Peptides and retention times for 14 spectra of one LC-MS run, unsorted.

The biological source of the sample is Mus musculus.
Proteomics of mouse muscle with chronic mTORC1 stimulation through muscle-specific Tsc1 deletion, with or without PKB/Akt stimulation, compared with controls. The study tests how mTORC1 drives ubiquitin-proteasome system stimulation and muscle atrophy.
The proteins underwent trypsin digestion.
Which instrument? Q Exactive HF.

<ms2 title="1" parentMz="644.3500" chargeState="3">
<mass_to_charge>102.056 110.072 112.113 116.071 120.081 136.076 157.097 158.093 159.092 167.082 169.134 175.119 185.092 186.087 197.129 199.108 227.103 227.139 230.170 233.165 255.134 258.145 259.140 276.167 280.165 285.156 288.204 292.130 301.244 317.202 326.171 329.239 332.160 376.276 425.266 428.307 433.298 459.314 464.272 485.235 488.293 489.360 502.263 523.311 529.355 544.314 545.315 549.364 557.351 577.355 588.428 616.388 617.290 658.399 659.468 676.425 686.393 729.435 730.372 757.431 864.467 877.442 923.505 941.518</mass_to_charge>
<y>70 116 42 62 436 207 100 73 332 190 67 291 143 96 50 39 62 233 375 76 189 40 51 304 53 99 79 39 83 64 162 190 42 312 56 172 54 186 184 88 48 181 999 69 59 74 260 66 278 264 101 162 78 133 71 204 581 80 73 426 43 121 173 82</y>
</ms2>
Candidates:
1) [TMT6plex]-VVEEAPSIFLDPETR | 0.99
Labelled peaks:
| m/z | ion |
|---|---|
| 502.263 | y4 |
| 686.393 | b4 |
| 120.081 | imm. F |
| 757.431 | b5 |
| 230.170 | tag ion |
| 276.167 | y2 |
| 175.119 | y1 |
| 557.351 | b3 |
| 167.082 | internal PS-H2O |
| 329.239 | b1 |
| 923.505 | b7-H2O |
| 428.307 | b2 |
| 326.171 | internal LDP |
| 185.092 | internal PS |
| 658.399 | a4 |
| 877.442 | y7 |
| 157.097 | internal PS-CO |
| 485.235 | y4-NH3 |
| 301.244 | a1 |
| 941.518 | b7 |
| 729.435 | a5 |
| 617.290 | y5 |
| 158.093 | y1-NH3 |
| 730.372 | y6 |
| 102.056 | imm. E |
| 227.103 | internal PE |
| 529.355 | a3 |
| 259.140 | y2-NH3 |
| 199.108 | internal PE-CO |
Recorded at 76.5 min

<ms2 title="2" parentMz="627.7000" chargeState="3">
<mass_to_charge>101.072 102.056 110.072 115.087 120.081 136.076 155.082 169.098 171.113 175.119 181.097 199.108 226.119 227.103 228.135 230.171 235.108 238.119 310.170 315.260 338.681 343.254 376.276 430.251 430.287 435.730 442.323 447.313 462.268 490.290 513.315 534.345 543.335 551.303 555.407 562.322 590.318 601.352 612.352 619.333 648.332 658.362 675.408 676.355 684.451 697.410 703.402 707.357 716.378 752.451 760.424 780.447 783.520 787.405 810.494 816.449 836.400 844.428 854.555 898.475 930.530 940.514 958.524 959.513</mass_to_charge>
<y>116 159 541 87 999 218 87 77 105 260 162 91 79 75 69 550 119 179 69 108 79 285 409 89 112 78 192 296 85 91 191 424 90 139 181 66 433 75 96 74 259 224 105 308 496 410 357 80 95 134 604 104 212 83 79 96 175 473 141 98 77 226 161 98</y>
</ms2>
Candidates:
1) [TMT6plex]-SLC[Carbamidomethyl]LGPTLIYSAK[TMT6plex] | 0.90
Labelled peaks:
| m/z | ion |
|---|---|
| 760.424 | b5 |
| 230.171 | tag ion |
| 590.318 | b3 |
| 534.345 | y3 |
| 697.410 | y4 |
| 376.276 | y1 |
| 703.402 | b4 |
| 447.313 | y2 |
| 940.514 | b7-H2O |
| 136.076 | imm. Y |
| 958.524 | b7 |
| 430.287 | b2 |
| 675.408 | a4 |
| 810.494 | y5 |
| 930.530 | a7 |
| 562.322 | a3 |
Recorded at 80.1 min

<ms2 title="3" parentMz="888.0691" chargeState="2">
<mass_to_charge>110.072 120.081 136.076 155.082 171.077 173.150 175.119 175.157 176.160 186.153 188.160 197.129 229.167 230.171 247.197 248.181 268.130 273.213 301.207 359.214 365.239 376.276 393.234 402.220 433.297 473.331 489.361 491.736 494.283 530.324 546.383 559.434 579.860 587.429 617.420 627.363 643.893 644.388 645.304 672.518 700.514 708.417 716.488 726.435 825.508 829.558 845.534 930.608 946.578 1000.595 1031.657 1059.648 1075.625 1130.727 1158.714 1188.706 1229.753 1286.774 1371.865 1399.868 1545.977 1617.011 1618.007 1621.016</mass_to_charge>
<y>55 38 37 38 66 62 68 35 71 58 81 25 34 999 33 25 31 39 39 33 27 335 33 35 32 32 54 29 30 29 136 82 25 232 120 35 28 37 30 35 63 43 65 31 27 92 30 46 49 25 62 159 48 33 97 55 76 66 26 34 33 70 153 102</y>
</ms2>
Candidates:
1) [TMT6plex]-K[TMT6plex]IETEVAGLK[TMT6plex] | 0.99
Labelled peaks:
| m/z | ion |
|---|---|
| 230.171 | tag ion |
| 376.276 | y1 |
| 587.429 | b1 |
| 1059.648 | b5 |
| 546.383 | y3 |
| 617.420 | y4 |
| 1158.714 | b6 |
| 829.558 | b3 |
| 559.434 | a1 |
| 1229.753 | b7 |
| 1286.774 | b8 |
| 716.488 | y5 |
| 700.514 | b2 |
| 1031.657 | a5 |
| 1188.706 | y9 |
| 489.361 | y2 |
| 946.578 | y7 |
| 1075.625 | y8 |
| 930.608 | b4 |
| 672.518 | a2 |
| 1399.868 | b9 |
| 1130.727 | a6 |
| 845.534 | y6 |
| 530.324 | b5²⁺ |
| 643.893 | b8²⁺ |
| 1371.865 | a9 |
| 579.860 | b6²⁺ |
Recorded at 51.2 min

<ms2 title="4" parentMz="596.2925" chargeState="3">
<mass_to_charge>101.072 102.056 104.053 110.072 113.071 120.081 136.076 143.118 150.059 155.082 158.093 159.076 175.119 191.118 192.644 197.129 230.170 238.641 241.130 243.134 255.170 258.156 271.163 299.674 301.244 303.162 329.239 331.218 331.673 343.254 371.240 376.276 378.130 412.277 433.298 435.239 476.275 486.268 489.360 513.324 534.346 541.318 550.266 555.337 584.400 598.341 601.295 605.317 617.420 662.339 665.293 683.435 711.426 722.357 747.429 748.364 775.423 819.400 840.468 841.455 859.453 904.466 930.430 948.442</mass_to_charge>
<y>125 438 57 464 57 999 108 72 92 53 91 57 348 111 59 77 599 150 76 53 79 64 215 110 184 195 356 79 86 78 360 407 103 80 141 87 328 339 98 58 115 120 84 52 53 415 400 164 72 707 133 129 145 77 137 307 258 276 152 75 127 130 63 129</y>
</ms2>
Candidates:
1) [TMT6plex]-VM[Oxidation]EGLEAFDDLM[Oxidation]R | 0.99
Labelled peaks:
| m/z | ion |
|---|---|
| 120.081 | imm. F |
| 662.339 | b4 |
| 230.170 | tag ion |
| 102.056 | imm. E |
| 598.341 | b4-CH4SO |
| 601.295 | y5-CH4SO |
| 371.240 | y3-CH4SO |
| 329.239 | b1 |
| 175.119 | y1 |
| 486.268 | y4-CH4SO |
| 476.275 | b2 |
| 748.364 | y6-CH4SO |
| 819.400 | y7-CH4SO |
| 775.423 | b5 |
| 301.244 | a1 |
| 605.317 | b3 |
| 840.468 | b6-CH4SO |
| 711.426 | b5-CH4SO |
| 747.429 | a5 |
| 665.293 | y5 |
| 904.466 | b6 |
| 948.442 | y8-CH4SO |
| 541.318 | b3-CH4SO |
| 378.130 | internal FDD |
| 158.093 | y1-NH3 |
| 435.239 | y3 |
| 550.266 | y4 |
| 412.277 | b2-CH4SO |
| 258.156 | y2-CH4SO |
| 104.053 | imm. M |
Recorded at 66.0 min

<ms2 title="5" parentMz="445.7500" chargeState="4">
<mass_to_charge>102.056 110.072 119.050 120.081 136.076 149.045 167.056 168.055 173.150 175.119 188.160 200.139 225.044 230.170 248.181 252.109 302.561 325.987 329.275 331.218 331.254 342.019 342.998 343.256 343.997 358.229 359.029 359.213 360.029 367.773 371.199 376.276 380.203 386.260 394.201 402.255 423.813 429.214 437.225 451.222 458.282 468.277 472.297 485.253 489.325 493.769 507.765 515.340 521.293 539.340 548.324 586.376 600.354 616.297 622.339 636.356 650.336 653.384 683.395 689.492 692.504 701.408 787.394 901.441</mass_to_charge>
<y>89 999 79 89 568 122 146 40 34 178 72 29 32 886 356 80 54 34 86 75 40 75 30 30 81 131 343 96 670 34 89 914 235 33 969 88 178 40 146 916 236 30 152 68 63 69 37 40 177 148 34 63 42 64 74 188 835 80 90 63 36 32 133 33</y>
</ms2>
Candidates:
1) [TMT6plex]-QYEHNIINYK[TMT6plex] | 0.99
Labelled peaks:
| m/z | ion |
|---|---|
| 110.072 | imm. H |
| 394.201 | b4²⁺ |
| 451.222 | b5²⁺ |
| 376.276 | y1 |
| 230.170 | tag ion |
| 650.336 | b3 |
| 136.076 | imm. Y |
| 636.356 | y3-NH3 |
| 521.293 | b2 |
| 539.340 | y2 |
| 787.394 | b4 |
| 358.229 | b1 |
| 102.056 | imm. E |
| 252.109 | internal HN |
| 653.384 | y3 |
| 622.339 | a3 |
| 507.765 | b6²⁺ |
| 901.441 | b5 |
Recorded at 41.5 min

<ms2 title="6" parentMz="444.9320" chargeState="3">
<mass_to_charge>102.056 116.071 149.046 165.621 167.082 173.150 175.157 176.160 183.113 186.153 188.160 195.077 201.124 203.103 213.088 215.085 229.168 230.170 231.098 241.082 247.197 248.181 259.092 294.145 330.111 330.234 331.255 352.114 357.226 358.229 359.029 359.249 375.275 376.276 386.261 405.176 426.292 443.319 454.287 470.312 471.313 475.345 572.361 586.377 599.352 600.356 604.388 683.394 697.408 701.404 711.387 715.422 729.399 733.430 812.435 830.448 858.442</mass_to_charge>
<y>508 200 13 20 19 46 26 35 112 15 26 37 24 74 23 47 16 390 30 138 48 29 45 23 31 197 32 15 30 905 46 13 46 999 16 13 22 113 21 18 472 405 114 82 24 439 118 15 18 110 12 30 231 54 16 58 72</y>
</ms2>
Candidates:
1) [TMT6plex]-QLEEEVK[TMT6plex] | 0.99
Labelled peaks:
| m/z | ion |
|---|---|
| 376.276 | y1 |
| 358.229 | b1 |
| 102.056 | imm. E |
| 471.313 | b2 |
| 600.356 | b3 |
| 475.345 | y2 |
| 230.170 | tag ion |
| 729.399 | b4 |
| 330.234 | a1 |
| 241.082 | internal EE-H2O |
| 604.388 | y3 |
| 572.361 | a3 |
| 443.319 | a2 |
| 701.404 | a4 |
| 586.377 | y3-H2O |
| 858.442 | b5 |
| 830.448 | a5 |
| 733.430 | y4 |
| 259.092 | internal EE |
| 231.098 | internal EE-CO |
| 715.422 | y4-H2O |
| 454.287 | b2-NH3 |
| 359.249 | y1-NH3 |
| 711.387 | b4-H2O |
Recorded at 35.0 min

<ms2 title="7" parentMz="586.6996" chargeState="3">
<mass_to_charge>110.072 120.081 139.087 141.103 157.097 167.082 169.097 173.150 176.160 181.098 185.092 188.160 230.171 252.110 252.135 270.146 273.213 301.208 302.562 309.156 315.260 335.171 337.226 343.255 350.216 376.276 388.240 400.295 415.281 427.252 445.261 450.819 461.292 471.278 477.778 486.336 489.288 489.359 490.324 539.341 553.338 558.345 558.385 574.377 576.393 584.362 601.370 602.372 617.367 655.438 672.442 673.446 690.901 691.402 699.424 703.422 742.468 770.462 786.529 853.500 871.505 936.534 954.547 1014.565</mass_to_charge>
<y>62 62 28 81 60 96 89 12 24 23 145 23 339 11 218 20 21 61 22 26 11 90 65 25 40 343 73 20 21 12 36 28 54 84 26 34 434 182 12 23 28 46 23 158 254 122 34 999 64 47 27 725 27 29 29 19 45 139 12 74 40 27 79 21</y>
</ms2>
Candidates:
1) [TMT6plex]-ASTLPATTLPSLK[TMT6plex] | 0.99
Labelled peaks:
| m/z | ion |
|---|---|
| 602.372 | b4 |
| 673.446 | y4 |
| 489.288 | b3 |
| 376.276 | y1 |
| 230.171 | tag ion |
| 576.393 | y3 |
| 252.135 | internal PAT-H2O |
| 489.359 | y2 |
| 574.377 | a4 |
| 185.092 | internal PS |
| 770.462 | b6 |
| 584.362 | b4-H2O |
| 167.082 | internal PS-H2O |
| 169.097 | internal PA |
| 471.278 | b3-H2O |
| 141.103 | internal PA-CO |
| 954.547 | b8-H2O |
| 853.500 | b7-H2O |
| 388.240 | b2 |
| 337.226 | y4²⁺ |
| 301.208 | b1 |
| 157.097 | internal PS-CO |
| 461.292 | a3 |
| 655.438 | y4-H2O |
| 742.468 | a6 |
| 871.505 | b7 |
| 699.424 | b5 |
| 558.385 | y3-H2O |
| 273.213 | a1 |
| 270.146 | internal PAT |
| 786.529 | y5 |
Recorded at 66.0 min

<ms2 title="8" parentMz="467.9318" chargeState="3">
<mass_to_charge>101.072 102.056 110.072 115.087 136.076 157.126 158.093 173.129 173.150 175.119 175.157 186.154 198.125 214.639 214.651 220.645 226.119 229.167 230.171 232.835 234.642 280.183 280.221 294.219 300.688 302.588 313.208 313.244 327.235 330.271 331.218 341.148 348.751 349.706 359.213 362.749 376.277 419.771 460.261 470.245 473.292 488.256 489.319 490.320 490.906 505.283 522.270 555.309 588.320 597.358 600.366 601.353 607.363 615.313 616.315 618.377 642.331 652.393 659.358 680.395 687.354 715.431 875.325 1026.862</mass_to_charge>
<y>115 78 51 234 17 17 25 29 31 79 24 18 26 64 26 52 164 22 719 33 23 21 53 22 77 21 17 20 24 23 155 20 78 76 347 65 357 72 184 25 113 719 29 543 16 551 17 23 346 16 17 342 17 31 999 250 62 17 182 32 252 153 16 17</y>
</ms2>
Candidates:
1) [TMT6plex]-EEQAPQNK[TMT6plex] | 0.99
Labelled peaks:
| m/z | ion |
|---|---|
| 616.315 | b3 |
| 230.171 | tag ion |
| 488.256 | b2 |
| 490.320 | y2 |
| 376.277 | y1 |
| 359.213 | b1 |
| 588.320 | a3 |
| 601.353 | y3-NH3 |
| 687.354 | b4 |
| 618.377 | y3 |
| 460.261 | a2 |
| 659.358 | a4 |
| 226.119 | internal PQ |
| 331.218 | a1 |
| 715.431 | y4 |
| 101.072 | imm. Q |
| 473.292 | y2-NH3 |
| 102.056 | imm. E |
| 349.706 | y4-NH3²⁺ |
| 198.125 | internal PQ-CO |
| 470.245 | b2-H2O |
| 600.366 | y3-H2O |
Recorded at 21.4 min

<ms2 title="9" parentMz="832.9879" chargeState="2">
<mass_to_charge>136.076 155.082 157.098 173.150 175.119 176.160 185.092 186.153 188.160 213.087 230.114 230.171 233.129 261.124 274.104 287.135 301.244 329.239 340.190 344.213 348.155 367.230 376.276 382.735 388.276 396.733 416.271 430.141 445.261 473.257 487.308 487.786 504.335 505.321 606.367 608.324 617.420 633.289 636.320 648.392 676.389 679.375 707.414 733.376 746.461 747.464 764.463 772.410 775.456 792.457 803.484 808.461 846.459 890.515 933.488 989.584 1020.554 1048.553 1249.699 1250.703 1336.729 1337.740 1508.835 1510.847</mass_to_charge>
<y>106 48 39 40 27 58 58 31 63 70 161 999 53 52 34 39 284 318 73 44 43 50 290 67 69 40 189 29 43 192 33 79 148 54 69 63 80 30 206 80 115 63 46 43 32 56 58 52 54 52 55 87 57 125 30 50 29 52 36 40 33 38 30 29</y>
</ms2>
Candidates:
1) [TMT6plex]-VSPYVSGEIQK[TMT6plex] | 0.99
Labelled peaks:
| m/z | ion |
|---|---|
| 230.171 | tag ion |
| 329.239 | b1 |
| 376.276 | y1 |
| 301.244 | a1 |
| 416.271 | b2 |
| 504.335 | y2 |
| 890.515 | y6 |
| 676.389 | b4 |
| 136.076 | imm. Y |
| 648.392 | a4 |
| 617.420 | y3 |
| 388.276 | a2 |
| 747.464 | a5 |
| 803.484 | y5 |
| 775.456 | b5 |
| 1048.553 | b8 |
| 989.584 | y7 |
| 348.155 | internal SPY |
| 1250.703 | y9 13C |
| 1337.740 | y10 13C |
| 1249.699 | y9 |
| 274.104 | internal SGE |
| 1336.729 | y10 |
| 487.308 | y2-NH3 |
| 746.461 | y4 |
| 633.289 | internal PYVSGE |
| 1020.554 | a8 |
Recorded at 47.4 min

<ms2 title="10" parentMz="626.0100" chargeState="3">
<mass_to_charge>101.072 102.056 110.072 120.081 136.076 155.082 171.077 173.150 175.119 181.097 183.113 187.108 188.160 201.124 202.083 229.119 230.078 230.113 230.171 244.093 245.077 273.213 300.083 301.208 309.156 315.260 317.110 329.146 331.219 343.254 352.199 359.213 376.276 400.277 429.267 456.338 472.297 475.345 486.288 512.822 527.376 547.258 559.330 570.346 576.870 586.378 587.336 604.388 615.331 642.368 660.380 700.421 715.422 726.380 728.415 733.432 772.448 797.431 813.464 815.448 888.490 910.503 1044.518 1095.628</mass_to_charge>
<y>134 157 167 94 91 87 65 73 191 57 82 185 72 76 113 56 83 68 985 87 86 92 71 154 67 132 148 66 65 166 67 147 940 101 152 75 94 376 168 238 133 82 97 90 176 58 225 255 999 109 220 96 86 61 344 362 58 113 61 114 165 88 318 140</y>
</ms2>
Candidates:
1) [TMT6plex]-AQGEISNDVEEVK[TMT6plex] | 0.99
Labelled peaks:
| m/z | ion |
|---|---|
| 615.331 | b4 |
| 230.171 | tag ion |
| 376.276 | y1 |
| 475.345 | y2 |
| 733.432 | y4 |
| 728.415 | b5 |
| 1044.518 | b8 |
| 604.388 | y3 |
| 587.336 | a4 |
| 486.288 | b3 |
| 102.056 | imm. E |
| 301.208 | b1 |
| 429.267 | b2 |
| 317.110 | internal SND |
| 101.072 | imm. Q |
| 815.448 | b6 |
| 797.431 | b6-H2O |
| 202.083 | internal SN |
| 700.421 | a5 |
| 273.213 | a1 |
| 715.422 | y4-H2O |
| 230.078 | internal ND |
| 183.113 | internal IS-H2O |
| 201.124 | internal IS |
| 329.146 | internal NDV |
| 586.378 | y3-H2O |
| 229.119 | internal VE |
Recorded at 44.7 min

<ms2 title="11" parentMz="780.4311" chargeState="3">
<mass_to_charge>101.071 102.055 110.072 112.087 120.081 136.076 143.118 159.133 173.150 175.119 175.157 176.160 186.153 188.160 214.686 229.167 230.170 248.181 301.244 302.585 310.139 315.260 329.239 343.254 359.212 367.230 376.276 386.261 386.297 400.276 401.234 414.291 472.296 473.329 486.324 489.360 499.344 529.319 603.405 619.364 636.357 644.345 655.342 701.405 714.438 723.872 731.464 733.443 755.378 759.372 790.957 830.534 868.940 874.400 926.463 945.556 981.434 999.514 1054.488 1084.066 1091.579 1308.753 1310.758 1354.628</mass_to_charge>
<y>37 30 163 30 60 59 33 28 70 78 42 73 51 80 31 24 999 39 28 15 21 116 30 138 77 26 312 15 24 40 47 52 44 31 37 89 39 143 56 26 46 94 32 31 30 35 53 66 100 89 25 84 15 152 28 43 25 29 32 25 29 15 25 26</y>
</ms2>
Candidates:
1) [TMT6plex]-LADDDDYK[TMT6plex]DVQNLK[TMT6plex] | 0.99
Labelled peaks:
| m/z | ion |
|---|---|
| 230.170 | tag ion |
| 376.276 | y1 |
| 874.400 | b6 |
| 529.319 | b3 |
| 343.254 | b1 |
| 315.260 | a1 |
| 755.378 | b9²⁺ |
| 644.345 | b4 |
| 489.360 | y2 |
| 759.372 | b5 |
| 830.534 | y5 |
| 733.443 | y8²⁺ |
| 136.076 | imm. Y |
| 603.405 | y3 |
| 731.464 | y4 |
| 414.291 | b2 |
| 636.357 | internal DYK[TMT6plex] |
| 945.556 | y6 |
| 101.071 | imm. Q |
| 714.438 | y4-NH3 |
| 790.957 | y9²⁺ |
| 386.297 | a2 |
| 868.940 | b11²⁺ |
Recorded at 52.8 min

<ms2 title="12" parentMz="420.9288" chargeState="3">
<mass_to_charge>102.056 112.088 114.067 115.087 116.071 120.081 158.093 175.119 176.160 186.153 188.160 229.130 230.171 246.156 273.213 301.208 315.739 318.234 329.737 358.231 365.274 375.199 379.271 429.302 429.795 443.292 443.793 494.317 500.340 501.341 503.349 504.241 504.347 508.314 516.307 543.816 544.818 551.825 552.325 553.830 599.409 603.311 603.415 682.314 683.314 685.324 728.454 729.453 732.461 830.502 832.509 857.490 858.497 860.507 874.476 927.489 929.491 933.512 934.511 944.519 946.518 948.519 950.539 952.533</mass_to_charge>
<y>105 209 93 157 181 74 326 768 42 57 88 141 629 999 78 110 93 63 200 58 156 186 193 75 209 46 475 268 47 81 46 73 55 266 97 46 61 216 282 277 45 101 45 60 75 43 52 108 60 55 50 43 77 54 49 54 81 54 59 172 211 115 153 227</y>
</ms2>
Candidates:
1) [TMT6plex]-AK[TMT6plex]VEEAR | 0.99
Labelled peaks:
| m/z | ion |
|---|---|
| 246.156 | y2 |
| 175.119 | y1 |
| 230.171 | tag ion |
| 443.793 | b4²⁺ |
| 158.093 | y1-NH3 |
| 508.314 | b5²⁺ |
| 112.088 | imm. R-NH3 |
| 329.737 | b2²⁺ |
| 379.271 | b3²⁺ |
| 375.199 | y3 |
| 229.130 | y2-NH3 |
| 301.208 | b1 |
| 102.056 | imm. E |
| 603.311 | y5 |
| 273.213 | a1 |
| 504.241 | y4 |
Recorded at 21.1 min

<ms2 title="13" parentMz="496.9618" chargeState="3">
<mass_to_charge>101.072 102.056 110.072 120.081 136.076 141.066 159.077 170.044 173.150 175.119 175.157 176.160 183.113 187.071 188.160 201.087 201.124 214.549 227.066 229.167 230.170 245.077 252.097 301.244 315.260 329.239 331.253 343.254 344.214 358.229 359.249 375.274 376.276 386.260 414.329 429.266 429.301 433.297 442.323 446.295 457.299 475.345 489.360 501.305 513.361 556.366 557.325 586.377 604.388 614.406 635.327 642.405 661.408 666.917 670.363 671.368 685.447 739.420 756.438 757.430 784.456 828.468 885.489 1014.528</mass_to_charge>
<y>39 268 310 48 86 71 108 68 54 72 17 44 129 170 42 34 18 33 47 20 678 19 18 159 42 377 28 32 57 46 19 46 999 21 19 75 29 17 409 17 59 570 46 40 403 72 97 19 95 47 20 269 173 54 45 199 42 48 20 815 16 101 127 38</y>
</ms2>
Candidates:
1) [TMT6plex]-VLAEDAGEVK[TMT6plex] | 0.99
Labelled peaks:
| m/z | ion |
|---|---|
| 376.276 | y1 |
| 757.430 | b5 |
| 230.170 | tag ion |
| 475.345 | y2 |
| 442.323 | b2 |
| 513.361 | b3 |
| 329.239 | b1 |
| 642.405 | b4 |
| 102.056 | imm. E |
| 661.408 | y4 |
| 187.071 | internal DA |
| 301.244 | a1 |
| 885.489 | b7 |
| 159.077 | internal DA-CO |
| 828.468 | b6 |
| 604.388 | y3 |
| 739.420 | b5-H2O |
| 614.406 | a4 |
| 227.066 | internal ED-H2O |
| 1014.528 | b8 |
| 201.087 | internal AE |
| 359.249 | y1-NH3 |
| 245.077 | internal ED |
| 586.377 | y3-H2O |
| 414.329 | a2 |
Recorded at 47.5 min

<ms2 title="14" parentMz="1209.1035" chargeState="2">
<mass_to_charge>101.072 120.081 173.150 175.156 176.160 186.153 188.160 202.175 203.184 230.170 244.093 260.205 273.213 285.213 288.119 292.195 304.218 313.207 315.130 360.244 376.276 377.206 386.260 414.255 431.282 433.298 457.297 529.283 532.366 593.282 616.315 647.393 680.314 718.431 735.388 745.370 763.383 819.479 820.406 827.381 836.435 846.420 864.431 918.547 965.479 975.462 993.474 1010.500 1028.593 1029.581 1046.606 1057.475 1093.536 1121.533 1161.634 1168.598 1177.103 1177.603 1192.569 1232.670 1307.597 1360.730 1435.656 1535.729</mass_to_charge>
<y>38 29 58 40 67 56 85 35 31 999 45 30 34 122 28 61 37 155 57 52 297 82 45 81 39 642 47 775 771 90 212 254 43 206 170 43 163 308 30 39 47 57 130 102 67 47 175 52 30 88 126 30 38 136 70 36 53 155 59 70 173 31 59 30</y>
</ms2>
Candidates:
1) [TMT6plex]-M[Oxidation]TDSFTEQADQVTADVGK[TMT6plex] | 0.99
Labelled peaks:
| m/z | ion |
|---|---|
| 230.170 | tag ion |
| 529.283 | b3-CH4SO |
| 532.366 | y3 |
| 433.298 | y2 |
| 819.479 | y6 |
| 376.276 | y1 |
| 647.393 | y4 |
| 616.315 | b4-CH4SO |
| 718.431 | y5 |
| 993.474 | b7-CH4SO |
| 1307.597 | b10-CH4SO |
| 763.383 | b5-CH4SO |
| 1121.533 | b8-CH4SO |
| 864.431 | b6-CH4SO |
| 1046.606 | y8 |
| 918.547 | y7 |
| 593.282 | b3 |
| 1029.581 | y8-NH3 |
| 377.206 | b1 |
| 414.255 | b2-CH4SO |
| 1161.634 | y9 |
| 1232.670 | y10 |
| 1435.656 | b11-CH4SO |
| 1192.569 | b9-CH4SO |
| 315.130 | internal QAD |
| 1177.103 | precursor-CH4SO²⁺ |
| 244.093 | internal DQ |
| 680.314 | b4 |
| 827.381 | b5 |
| 101.072 | imm. Q |
| 1360.730 | y11 |
| 1057.475 | b7 |
| 1028.593 | y8-H2O |
| 120.081 | imm. F |
| 288.119 | internal TAD |
Recorded at 56.7 min